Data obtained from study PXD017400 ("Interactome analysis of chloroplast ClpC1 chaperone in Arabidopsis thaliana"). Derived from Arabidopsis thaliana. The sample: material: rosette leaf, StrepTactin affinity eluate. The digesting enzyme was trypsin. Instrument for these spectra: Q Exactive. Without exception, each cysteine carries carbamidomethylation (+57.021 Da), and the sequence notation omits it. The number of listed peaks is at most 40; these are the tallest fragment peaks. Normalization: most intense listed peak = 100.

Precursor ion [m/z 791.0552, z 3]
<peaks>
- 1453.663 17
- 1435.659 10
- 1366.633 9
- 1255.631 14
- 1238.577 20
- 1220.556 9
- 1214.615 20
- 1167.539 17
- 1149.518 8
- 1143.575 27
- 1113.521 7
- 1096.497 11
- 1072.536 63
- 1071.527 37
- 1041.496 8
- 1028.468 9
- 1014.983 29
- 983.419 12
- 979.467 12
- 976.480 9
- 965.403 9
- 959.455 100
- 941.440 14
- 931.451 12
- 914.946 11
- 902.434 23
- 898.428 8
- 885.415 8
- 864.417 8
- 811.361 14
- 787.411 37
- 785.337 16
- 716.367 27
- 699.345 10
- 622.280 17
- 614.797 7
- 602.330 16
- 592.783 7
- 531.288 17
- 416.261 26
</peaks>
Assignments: -
Sequences that fit: no reliable match